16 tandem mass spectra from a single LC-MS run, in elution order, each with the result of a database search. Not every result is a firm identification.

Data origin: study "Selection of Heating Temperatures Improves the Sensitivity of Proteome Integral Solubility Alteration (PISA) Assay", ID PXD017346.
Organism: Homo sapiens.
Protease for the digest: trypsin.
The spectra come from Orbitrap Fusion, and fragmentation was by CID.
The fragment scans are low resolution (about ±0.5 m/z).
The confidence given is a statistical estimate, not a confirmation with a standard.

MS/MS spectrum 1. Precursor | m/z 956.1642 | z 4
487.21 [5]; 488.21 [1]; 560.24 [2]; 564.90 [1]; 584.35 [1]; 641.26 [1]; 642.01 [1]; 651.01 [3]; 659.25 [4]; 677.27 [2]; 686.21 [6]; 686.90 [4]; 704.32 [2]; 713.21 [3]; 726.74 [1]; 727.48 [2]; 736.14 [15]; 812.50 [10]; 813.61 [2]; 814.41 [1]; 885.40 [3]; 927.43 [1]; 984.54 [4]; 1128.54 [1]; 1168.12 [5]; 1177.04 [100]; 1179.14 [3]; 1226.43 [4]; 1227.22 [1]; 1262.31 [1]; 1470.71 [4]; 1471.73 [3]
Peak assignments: b2 = 487.21, b2+i = 488.21, b3 = 584.35, b11^2 = 651.01, b4 = 713.21, b13^2 = 736.14, b5 = 812.50, b5+i = 813.61, b7 = 984.54, b9 = 1128.54, y22^2 = 1226.43, b13 = 1470.71, b13+i = 1471.73
ID: (tmt)-QEPEVN(deam)GGSGDAVPSGNEVSENM(ox)EEEAENQAESR (highly likely)
Matched intensity: 28%; Protein: Nuclear autoantigenic sperm protein (NASP, P49321); Precursor neutral mass: 3820.628 Da

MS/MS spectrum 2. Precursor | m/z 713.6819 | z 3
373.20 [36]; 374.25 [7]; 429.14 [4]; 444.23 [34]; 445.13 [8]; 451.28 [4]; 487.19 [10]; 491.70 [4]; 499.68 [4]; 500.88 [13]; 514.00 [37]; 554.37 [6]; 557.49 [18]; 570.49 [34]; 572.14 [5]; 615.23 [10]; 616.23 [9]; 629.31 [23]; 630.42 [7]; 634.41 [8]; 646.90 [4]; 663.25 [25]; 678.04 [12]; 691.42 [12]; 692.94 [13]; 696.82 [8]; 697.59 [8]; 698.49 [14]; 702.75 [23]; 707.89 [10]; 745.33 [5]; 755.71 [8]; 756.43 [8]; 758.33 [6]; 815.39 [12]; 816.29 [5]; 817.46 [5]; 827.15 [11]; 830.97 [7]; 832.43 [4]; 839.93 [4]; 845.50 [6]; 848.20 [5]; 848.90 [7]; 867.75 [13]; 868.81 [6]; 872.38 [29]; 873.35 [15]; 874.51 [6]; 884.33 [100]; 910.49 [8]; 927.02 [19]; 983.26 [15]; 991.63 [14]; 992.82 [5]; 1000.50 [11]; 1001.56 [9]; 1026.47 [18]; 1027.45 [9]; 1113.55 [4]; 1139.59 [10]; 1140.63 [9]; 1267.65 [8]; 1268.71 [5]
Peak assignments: y3 = 373.20, y3+i = 374.25, y4 = 444.23, y4+i = 445.13, y10-H2O^2 = 491.70, y10^2 = 500.88, b7^2 = 514.00, y5-H2O = 554.37, y11^2 = 557.49, b8^2 = 570.49, y6 = 629.31, y6+i = 630.42, b9^2 = 634.41, b11^2 = 691.42, precursor-H2O^3 = 707.89, b4 = 756.43, y7 = 758.33, y8 = 815.39, y8+i = 816.29, y9 = 872.38, y9+i = 873.35, b15^2 = 884.33, b17^2 = 983.26, y10 = 1000.50, y10+i = 1001.56, b7 = 1026.47, b7+i = 1027.45, y11 = 1113.55, b8 = 1139.59, b9 = 1267.65, b9+i = 1268.71
ID: (tmt)-EAYM(diox)GNVLQGGEGQAPTR (highly likely)
Matched intensity: 64%; Protein: Acetyl-CoA acetyltransferase, mitochondrial (ACAT1, P24752); Precursor neutral mass: 2138.024 Da

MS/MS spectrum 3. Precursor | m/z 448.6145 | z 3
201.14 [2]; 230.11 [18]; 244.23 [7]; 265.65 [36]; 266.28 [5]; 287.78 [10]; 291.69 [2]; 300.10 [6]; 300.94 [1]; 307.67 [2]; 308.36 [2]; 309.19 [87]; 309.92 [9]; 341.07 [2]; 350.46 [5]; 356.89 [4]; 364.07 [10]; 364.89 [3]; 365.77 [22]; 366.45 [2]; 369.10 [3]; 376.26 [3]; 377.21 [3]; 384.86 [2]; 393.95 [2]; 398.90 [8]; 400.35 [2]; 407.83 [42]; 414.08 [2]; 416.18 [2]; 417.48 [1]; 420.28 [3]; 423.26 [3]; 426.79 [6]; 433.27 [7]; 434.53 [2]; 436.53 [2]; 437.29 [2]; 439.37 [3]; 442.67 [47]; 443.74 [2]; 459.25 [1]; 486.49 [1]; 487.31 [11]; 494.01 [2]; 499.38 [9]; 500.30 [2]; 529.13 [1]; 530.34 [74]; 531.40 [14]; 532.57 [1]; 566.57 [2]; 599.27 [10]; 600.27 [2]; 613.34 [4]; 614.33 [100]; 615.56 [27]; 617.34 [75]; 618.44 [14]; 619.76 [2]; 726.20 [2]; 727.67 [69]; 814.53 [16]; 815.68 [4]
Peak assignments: y2^2 = 230.11, y3^2 = 265.65, b4^2 = 307.67, y4^2 = 309.19, b5^2 = 364.07, y5^2 = 365.77, y1 = 376.26, b6-H2O^2 = 398.90, b6^2 = 407.83, y6^2 = 423.26, precursor-H2O^3 = 442.67, b3 = 499.38, b3+i = 500.30, y3 = 530.34, y3+i = 531.40, b4 = 614.33, y4 = 617.34, y4+i = 618.44, b6 = 814.53, b6+i = 815.68
ID: (tmt)-LGVDISAT(-h2o)K(tmt) (highly likely)
Matched intensity: 71%; Protein: Phenylalanine--tRNA ligase beta subunit (FARSB, Q9NSD9); Precursor neutral mass: 1342.822 Da

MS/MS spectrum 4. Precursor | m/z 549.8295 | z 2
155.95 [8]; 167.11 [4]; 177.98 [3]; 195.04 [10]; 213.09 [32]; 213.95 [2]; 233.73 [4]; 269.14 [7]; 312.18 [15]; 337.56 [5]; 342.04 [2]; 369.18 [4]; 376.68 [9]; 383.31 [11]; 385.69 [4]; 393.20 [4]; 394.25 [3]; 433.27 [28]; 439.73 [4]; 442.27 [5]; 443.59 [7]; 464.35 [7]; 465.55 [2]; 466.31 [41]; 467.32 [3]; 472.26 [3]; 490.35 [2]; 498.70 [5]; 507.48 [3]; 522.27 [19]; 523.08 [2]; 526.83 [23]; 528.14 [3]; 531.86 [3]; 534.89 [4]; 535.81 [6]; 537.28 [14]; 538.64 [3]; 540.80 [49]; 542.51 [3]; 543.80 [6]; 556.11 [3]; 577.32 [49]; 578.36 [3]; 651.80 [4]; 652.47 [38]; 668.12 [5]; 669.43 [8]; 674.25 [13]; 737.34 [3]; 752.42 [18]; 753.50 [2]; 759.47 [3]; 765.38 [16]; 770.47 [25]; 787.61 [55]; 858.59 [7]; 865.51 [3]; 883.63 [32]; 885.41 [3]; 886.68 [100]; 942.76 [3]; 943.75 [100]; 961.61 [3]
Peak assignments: y1 = 155.95, y2-H2O = 195.04, y2 = 213.09, y3 = 312.18, b1 = 393.20, b2 = 464.35, y5 = 522.27, y5+i = 523.08, precursor-H2O^2 = 540.80, b3 = 577.32, b3+i = 578.36, b4 = 674.25, b5 = 787.61, a6 = 858.59, b6 = 886.68, b7 = 943.75
ID: (tmt)-YALPLVGH (almost certain)
Matched intensity: 54%; Protein: Protein disulfide-isomerase A4 (PDIA4, P13667); Precursor neutral mass: 1097.644 Da

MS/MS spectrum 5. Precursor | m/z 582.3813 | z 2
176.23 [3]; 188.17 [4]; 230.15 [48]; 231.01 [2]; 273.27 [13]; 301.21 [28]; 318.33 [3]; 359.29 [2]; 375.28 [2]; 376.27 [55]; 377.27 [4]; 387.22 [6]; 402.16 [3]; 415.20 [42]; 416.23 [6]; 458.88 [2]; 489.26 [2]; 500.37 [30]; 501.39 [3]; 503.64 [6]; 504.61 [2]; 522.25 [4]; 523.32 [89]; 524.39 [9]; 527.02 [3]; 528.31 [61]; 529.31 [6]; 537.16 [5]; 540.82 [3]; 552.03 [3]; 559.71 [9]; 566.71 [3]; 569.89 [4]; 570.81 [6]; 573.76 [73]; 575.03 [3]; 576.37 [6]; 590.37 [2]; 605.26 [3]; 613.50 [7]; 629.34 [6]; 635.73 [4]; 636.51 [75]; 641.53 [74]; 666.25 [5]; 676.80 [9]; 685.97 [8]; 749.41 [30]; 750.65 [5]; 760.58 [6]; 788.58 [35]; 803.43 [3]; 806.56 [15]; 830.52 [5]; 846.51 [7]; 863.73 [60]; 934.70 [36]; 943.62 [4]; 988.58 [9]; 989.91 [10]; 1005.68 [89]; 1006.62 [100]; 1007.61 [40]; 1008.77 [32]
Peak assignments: a1 = 273.27, b1 = 301.21, y1-NH3 = 359.29, y1 = 376.27, y1+i = 377.27, a3 = 387.22, b3 = 415.20, b3+i = 416.23, a4 = 500.37, y2 = 523.32, y2+i = 524.39, b4 = 528.31, b4+i = 529.31, precursor-H2O^2 = 573.76, y3 = 636.51, b5 = 641.53, y4 = 749.41, b6 = 788.58, y5 = 806.56, y6-NH3 = 846.51, y6 = 863.73
ID: (tmt)-AGGILFK(tmt) (almost certain)
Matched intensity: 58%; Protein: Chromatin assembly factor 1 subunit A (CHAF1A, Q13111); Precursor neutral mass: 1162.748 Da

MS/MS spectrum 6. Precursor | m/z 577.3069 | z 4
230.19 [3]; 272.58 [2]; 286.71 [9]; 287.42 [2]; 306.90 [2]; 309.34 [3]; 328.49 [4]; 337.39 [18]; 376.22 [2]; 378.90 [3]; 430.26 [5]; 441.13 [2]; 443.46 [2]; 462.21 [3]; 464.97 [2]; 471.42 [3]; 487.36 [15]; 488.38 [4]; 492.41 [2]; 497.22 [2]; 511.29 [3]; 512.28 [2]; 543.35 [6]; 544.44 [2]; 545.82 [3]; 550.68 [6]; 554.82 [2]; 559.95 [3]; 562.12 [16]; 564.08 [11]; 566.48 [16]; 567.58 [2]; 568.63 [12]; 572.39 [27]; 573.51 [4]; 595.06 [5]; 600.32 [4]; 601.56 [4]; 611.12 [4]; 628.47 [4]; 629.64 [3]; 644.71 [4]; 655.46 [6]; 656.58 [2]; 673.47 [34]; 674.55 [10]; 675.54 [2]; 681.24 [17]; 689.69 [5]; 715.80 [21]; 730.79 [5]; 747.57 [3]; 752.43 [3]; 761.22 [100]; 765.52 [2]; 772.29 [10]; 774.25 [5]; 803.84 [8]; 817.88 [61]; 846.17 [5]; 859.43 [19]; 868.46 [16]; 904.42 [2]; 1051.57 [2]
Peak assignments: y2^2 = 230.19, y3^2 = 286.71, y4^2 = 337.39, y1 = 376.22, b2 = 430.26, y11^3 = 487.36, b3 = 543.35, b3+i = 544.44, y8^2 = 559.95, y3 = 572.39, y3+i = 573.51, b9^2 = 595.06, b4 = 600.32, y9^2 = 628.47, y4-H2O = 655.46, y4-H2O+i = 656.58, y4 = 673.47, y4+i = 674.55, b11^2 = 681.24, b12^2 = 761.22, b13^2 = 817.88, b8 = 1051.57
ID: (tmt)-TVIGC(cam)SGFHGDC(cam)LTLT(-h2o)K(tmt) (highly likely)
Matched intensity: 60%; Protein: Proteasome subunit beta type-1 (PSMB1, P20618); Precursor neutral mass: 2305.198 Da

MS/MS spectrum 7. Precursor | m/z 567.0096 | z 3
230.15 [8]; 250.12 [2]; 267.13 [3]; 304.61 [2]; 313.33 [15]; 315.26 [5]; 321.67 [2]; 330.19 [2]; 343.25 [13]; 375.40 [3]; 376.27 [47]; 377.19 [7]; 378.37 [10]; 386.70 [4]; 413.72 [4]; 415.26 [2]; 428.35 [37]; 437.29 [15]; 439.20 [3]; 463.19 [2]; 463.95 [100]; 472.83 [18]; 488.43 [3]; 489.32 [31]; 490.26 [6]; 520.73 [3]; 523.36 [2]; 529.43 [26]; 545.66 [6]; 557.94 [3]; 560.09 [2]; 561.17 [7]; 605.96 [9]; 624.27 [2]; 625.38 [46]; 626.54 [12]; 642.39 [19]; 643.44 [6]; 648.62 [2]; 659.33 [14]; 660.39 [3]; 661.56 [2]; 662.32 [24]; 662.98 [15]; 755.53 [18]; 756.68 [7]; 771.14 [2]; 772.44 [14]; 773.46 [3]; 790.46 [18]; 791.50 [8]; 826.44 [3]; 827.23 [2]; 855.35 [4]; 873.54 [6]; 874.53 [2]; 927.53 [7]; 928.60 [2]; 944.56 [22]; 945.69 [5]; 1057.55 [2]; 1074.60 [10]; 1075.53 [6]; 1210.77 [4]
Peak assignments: no ion series assigned
ID: unidentified
Precursor neutral mass: 1698.007 Da

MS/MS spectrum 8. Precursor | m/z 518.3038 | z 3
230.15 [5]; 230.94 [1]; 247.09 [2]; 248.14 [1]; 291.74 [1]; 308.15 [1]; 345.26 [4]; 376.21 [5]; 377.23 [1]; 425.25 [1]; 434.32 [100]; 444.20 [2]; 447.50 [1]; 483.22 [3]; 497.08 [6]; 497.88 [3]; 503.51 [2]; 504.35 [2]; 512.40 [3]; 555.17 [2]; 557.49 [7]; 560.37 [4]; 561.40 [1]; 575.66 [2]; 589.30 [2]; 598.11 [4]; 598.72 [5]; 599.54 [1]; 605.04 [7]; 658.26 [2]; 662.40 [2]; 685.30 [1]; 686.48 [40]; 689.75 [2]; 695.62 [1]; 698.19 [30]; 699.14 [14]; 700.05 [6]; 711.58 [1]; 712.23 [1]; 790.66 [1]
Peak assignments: b1 = 345.26, y6^2 = 434.32, b2 = 444.20, b3 = 557.49, y3 = 560.37, y3+i = 561.40, y9^2 = 605.04, b4 = 686.48
ID: (tmt)-DVLEVGELAK(tmt) and a sodium ion in place of a proton (+21.982 Da), position not fixed by the fragments (highly likely)
Protein: N-alpha-acetyltransferase 50 (NAA50, Q9GZZ1); Precursor neutral mass: 1551.890 Da

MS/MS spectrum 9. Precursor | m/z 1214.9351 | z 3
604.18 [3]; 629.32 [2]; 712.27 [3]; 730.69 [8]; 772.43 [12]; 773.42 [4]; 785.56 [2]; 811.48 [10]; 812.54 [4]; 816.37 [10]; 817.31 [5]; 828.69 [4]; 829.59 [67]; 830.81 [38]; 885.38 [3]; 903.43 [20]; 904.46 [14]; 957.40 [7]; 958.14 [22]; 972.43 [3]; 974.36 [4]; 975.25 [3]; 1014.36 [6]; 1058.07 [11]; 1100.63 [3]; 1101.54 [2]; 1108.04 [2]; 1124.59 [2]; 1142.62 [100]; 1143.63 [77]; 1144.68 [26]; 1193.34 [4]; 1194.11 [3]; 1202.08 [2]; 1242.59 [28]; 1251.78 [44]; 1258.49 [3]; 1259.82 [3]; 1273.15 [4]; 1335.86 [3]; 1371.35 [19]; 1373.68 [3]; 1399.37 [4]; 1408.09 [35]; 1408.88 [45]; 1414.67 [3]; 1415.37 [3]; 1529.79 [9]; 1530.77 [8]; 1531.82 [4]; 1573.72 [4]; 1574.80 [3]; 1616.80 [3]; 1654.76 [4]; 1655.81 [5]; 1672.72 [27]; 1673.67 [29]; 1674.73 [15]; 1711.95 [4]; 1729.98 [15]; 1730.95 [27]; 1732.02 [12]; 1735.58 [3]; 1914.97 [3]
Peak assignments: y5 = 604.18, b4 = 629.32, b5 = 730.69, b6-H2O = 811.48, y7 = 816.37, y7+i = 817.31, b6 = 829.59, y8-H2O = 885.38, y8 = 903.43, y8+i = 904.46, y9 = 974.36, y9+i = 975.25, y20^2 = 1014.36, b9 = 1100.63, b9+i = 1101.54, y11-H2O = 1124.59, y11 = 1142.62, y11+i = 1143.63, b24-H2O^2 or b24-NH3^2 = 1242.59, b12 = 1373.68, y29^2 = 1408.09, b14 = 1529.79, b14+i = 1530.77, b15 = 1616.80, b16-H2O = 1711.95, b16 = 1729.98
ID: (tmt)-ALSQTVPSSGTN(deam)GVSLPADC(cam)TGAVPAASPDTAAWR (more likely than not)
Precursor neutral mass: 3641.783 Da

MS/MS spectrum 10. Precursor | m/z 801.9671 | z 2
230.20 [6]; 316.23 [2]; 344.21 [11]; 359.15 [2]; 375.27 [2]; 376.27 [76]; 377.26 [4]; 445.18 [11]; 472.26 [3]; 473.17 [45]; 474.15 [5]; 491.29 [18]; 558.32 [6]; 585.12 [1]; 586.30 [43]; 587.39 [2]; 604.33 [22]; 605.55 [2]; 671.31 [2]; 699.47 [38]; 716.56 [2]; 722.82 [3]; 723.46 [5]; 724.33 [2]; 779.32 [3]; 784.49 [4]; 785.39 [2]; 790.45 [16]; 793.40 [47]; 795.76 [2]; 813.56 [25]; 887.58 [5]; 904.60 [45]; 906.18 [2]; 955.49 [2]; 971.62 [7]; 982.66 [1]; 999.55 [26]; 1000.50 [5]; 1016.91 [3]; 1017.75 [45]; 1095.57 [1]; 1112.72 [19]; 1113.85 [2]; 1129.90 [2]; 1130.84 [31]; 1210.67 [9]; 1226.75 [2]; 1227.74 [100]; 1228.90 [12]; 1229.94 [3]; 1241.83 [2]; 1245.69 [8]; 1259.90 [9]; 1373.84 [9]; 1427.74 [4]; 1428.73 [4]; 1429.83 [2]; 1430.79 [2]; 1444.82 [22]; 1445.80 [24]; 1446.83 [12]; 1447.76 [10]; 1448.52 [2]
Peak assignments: a1 = 316.23, b1 = 344.21, y1 = 376.27, y1+i = 377.26, a2 = 445.18, b2 = 473.17, b2+i = 474.15, y2 = 491.29, a3 = 558.32, b3 = 586.30, y3 = 604.33, b4 = 699.47, y4 = 790.45, precursor-H2O^2 = 793.40, b5 = 813.56, y5-NH3 = 887.58, y5 = 904.60, a6 = 971.62, b6 = 999.55, y6 = 1017.75, b7 = 1112.72, b7+i = 1113.85, y7 = 1130.84, b8-NH3 = 1210.67, b8 = 1227.74, b8+i = 1228.90, y8-H2O = 1241.83, y8 = 1259.90
ID: (tmt)-NEIINWLDK(tmt) (almost certain)
Matched intensity: 81%; Protein: Heat shock cognate 71 kDa protein (HSPA8, P11142); Precursor neutral mass: 1601.920 Da

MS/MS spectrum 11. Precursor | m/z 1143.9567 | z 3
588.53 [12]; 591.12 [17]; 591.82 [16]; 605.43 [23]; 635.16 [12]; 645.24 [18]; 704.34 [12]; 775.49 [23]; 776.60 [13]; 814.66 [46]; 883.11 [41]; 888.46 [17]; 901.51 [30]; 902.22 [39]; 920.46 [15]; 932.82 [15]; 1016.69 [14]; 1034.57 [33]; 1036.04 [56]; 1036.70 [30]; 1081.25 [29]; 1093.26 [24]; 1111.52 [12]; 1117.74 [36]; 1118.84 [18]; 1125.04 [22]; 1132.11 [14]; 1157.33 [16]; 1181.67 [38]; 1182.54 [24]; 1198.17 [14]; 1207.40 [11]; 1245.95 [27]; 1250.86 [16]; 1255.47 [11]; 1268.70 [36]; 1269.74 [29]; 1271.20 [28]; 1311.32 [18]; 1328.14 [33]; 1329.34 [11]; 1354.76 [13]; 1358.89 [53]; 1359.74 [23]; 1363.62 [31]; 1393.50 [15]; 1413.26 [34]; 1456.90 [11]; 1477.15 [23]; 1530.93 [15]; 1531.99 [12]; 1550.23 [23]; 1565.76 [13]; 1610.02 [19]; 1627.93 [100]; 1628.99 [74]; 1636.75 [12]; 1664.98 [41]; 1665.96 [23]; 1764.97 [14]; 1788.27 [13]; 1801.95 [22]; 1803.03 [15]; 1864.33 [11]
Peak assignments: y3 = 605.43, y5 = 775.49, y5+i = 776.60, y13^2 = 814.66, y14^2 = 883.11, b14^2 = 901.51, b6 = 920.46, y15^2 = 932.82, y7 = 1016.69, b7 = 1034.57, b17^2 = 1036.04, y18^2 = 1081.25, y8 = 1117.74, y8+i = 1118.84, y19^2 = 1125.04, b8 = 1181.67, b8+i = 1182.54, y20^2 or b20-H2O^2 = 1198.17, b20^2 = 1207.40, y21^2 = 1255.47, b9 = 1268.70, b9+i = 1269.74, b21^2 = 1271.20, b22^2 = 1328.14, y10 = 1358.89, y10+i = 1359.74, b23^2 = 1363.62, y24^2 or y11-NH3 = 1456.90, b25^2 = 1477.15, y12 = 1530.93, y12+i = 1531.99, y26^2 = 1550.23, b12 = 1565.76, y13 = 1627.93, y13+i = 1628.99, b13 = 1664.98, b13+i = 1665.96, y14 = 1764.97, b14 = 1801.95, b14+i = 1803.03
ID: (tmt)-TSVQFQNFSPTVVHPGDLQTQLAVQTK(tmt) picked at isotope +1 (more likely than not); or (tmt)-TSVQFQN(deam)FSPTVVHPGDLQTQLAVQTK(tmt) (less likely)
Precursor neutral mass: 3428.848 Da (M+1 peak)

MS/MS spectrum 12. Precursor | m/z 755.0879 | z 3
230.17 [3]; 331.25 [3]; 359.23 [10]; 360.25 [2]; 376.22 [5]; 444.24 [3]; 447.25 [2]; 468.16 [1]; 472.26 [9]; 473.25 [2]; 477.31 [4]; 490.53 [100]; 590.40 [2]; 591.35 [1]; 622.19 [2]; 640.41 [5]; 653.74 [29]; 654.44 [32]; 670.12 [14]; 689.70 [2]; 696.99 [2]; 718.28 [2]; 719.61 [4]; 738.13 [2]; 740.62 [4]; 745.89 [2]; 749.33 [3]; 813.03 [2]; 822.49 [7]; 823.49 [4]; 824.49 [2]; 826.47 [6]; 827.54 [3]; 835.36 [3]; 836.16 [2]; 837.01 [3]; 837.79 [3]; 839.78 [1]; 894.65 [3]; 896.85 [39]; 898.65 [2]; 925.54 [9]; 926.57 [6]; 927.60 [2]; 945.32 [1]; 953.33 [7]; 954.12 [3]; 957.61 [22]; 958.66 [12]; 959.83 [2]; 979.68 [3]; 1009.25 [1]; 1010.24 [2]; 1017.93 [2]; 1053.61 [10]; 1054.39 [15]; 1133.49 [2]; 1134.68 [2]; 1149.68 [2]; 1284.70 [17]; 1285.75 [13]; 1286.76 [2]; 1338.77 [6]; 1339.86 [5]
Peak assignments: no ion series assigned
ID: none found
Precursor neutral mass: 2262.242 Da

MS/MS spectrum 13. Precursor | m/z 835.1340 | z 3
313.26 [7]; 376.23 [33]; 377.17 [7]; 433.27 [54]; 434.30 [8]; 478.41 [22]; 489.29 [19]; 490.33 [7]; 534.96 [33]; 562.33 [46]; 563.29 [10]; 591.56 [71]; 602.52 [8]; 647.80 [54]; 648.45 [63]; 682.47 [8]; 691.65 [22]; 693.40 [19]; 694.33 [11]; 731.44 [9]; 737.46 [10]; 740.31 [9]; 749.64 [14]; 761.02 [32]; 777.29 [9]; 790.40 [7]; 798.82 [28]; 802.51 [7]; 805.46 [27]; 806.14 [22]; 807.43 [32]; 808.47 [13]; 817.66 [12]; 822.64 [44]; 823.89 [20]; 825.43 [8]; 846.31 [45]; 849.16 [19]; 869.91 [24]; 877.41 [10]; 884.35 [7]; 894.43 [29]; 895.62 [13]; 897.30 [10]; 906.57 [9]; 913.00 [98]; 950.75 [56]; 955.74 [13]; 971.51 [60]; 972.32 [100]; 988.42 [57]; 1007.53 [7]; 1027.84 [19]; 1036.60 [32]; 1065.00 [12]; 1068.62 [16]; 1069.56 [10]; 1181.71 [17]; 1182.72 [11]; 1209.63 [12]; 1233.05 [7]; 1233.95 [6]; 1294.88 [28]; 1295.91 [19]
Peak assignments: y1 = 376.23, y1+i = 377.17, y2 = 433.27, y2+i = 434.30, b7^2 = 478.41, b8^2 = 534.96, y3 = 562.33, y3+i = 563.29, b9^2 = 591.56, b10^2 = 647.80, b11-H2O^2 = 682.47, b11^2 = 691.65, y4 = 693.40, y4+i = 694.33, y5-NH3 = 790.40, b13^2 = 805.46, y5 = 807.43, y5+i = 808.47, b14^2 = 849.16, y6-NH3 = 877.41, b6 = 884.35, y6 = 894.43, y6+i = 895.62, b16^2 = 971.51, y7 = 1007.53, b18^2 = 1065.00, b8 = 1068.62, b8+i = 1069.56, b9 = 1181.71, b9+i = 1182.72, y9 = 1209.63, b10 = 1294.88, b10+i = 1295.91
ID: (tmt)-LQN(deam)GLQALLISDLSNMEGK(tmt) (highly likely); or (tmt)-LQNGLQ(deam)ALLISDLSNMEGK(tmt) (less likely)
Matched intensity: 48%; Protein: Nardilysin (NRDC, O43847); Precursor neutral mass: 2502.380 Da

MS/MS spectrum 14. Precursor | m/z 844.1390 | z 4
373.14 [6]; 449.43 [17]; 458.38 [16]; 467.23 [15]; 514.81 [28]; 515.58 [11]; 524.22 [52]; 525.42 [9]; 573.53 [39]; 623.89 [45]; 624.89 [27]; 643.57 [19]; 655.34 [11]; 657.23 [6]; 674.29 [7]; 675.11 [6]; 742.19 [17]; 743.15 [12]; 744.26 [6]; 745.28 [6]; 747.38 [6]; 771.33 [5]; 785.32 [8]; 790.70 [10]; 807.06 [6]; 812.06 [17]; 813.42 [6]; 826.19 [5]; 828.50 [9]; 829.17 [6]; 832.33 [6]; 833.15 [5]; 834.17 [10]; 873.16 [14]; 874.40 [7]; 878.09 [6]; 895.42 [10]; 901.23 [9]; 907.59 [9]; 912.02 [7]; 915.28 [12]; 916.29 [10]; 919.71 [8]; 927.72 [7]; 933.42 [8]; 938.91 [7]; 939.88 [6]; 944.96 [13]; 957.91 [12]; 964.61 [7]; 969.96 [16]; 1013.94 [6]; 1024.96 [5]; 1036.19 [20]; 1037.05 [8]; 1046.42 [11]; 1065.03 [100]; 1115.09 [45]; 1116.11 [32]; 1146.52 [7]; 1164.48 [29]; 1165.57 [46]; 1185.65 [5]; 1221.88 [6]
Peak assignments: y3 = 467.23, y4 = 524.22, b9^2 = 573.53, b10^2 = 623.89, y5 = 655.34, b4 = 674.29, y6 = 742.19, b6 = 832.33, y7 = 873.16, b7-H2O = 915.28, b7 = 933.42, b8 = 1046.42, y20^2 = 1164.48
ID: (tmt)-EEDAASTLVTGSEYETMLTEIMSMGYER picked at isotope +1 (highly likely)
Matched intensity: 28%; Protein: UV excision repair protein RAD23 homolog A (RAD23A, P54725); Precursor neutral mass: 3372.527 Da (M+1 peak)

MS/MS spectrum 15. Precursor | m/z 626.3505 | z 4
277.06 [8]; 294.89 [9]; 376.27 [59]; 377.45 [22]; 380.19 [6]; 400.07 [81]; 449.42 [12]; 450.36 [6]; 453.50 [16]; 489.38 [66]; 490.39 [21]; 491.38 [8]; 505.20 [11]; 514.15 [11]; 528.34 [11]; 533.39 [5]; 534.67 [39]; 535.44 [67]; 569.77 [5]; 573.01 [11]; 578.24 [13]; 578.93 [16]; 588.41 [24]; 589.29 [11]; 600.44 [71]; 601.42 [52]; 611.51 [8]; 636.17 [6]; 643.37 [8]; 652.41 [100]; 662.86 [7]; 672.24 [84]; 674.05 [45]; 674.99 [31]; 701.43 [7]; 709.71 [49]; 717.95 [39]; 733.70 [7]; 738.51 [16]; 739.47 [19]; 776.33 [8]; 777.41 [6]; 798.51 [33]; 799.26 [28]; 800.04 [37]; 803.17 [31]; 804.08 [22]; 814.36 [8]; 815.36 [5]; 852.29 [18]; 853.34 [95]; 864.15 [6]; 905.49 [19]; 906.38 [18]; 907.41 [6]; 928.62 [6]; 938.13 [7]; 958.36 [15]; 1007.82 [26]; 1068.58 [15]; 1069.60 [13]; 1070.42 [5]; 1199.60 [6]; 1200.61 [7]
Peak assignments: y3^2 = 294.89, y1 = 376.27, y5^2 = 400.07, y6^2 = 449.42, y2 = 489.38, y2+i = 490.39, b3 = 528.34, y8^2 = 578.24, y3 = 588.41, y3+i = 589.29, b8^2 = 600.44, y9-NH3^2 or y9-H2O^2 = 643.37, b9^2 = 674.05, y4 = 701.43, b10^2 = 738.51, b5 = 776.33, y5 = 798.51, b11^2 = 803.17, b12^2 = 852.29, b6 = 905.49, b7 = 1068.58, b7+i = 1069.60, b8 = 1199.60
ID: (tmt)-ANITFEYMFEEVPIVIK(tmt) picked at isotope +1 (almost certain)
Matched intensity: 39%; Protein: Eukaryotic translation initiation factor 3 subunit H (EIF3H, O15372); Precursor neutral mass: 2501.373 Da (M+1 peak)

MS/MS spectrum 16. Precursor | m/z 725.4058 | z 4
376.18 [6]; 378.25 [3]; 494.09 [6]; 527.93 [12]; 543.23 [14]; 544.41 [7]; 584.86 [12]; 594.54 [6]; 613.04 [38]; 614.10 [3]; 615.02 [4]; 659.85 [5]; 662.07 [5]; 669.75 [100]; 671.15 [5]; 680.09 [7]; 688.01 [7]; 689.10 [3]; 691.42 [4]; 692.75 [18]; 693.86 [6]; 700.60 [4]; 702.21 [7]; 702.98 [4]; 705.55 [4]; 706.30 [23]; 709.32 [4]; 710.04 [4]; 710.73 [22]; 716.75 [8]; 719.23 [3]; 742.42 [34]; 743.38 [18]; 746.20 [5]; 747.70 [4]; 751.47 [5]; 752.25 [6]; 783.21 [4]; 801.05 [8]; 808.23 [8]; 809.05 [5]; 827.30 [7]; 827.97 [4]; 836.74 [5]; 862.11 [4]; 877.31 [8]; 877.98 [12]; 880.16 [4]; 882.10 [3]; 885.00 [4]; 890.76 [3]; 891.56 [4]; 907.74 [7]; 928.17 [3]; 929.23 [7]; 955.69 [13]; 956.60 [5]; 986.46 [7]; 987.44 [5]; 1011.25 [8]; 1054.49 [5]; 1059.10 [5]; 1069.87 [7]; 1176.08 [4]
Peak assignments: y7^2 = 527.93, b8^2 = 543.23, y9^2 = 613.04, y10^2 = 669.75, b4 = 688.01, b4+i = 689.10, b5-H2O = 783.21, b5 = 801.05, y5-H2O or y20-H2O^3 = 808.23, b6 = 929.23, y7 = 1054.49
ID: (tmt)-VETELQGVC(cam)DTVLGLLDSHLIK(tmt) picked at isotope +1 (almost certain)
Matched intensity: 35%; Protein: 14-3-3 protein sigma (SFN, P31947); Precursor neutral mass: 2897.594 Da (M+1 peak)